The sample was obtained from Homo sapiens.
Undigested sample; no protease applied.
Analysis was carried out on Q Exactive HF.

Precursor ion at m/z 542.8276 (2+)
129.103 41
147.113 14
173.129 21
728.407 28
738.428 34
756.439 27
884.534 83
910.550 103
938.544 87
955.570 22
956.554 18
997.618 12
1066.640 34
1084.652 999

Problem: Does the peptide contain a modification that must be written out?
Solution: No, none to report.

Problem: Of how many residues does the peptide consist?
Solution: Residues: 9.

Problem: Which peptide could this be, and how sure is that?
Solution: SLKERNPLK, 99%

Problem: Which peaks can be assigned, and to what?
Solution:
* 147.11 = y_1 +K
* 756.44 = y_6
* 884.53 = y_7 +K
* 997.62 = y_8 +L
* 728.41 = b_6
* 938.54 = b_8 +PL
* 129.10 = y_1-H2O
* 738.43 = y_6-H2O
* 173.13 = a_2
* 910.55 = a_8
* 1084.65 = prec

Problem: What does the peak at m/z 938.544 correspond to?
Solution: Peak at m/z 938.544, assigned b_8: the first 8 residues (SLKERNPL), charge 1+.

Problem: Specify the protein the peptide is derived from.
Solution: Cadherin-3 (CDH3, P22223), residues 86 to 94.

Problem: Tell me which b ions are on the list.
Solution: b6 and b8.

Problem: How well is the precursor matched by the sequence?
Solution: Calculated m/z 542.8273 implies an error of +0.6 ppm.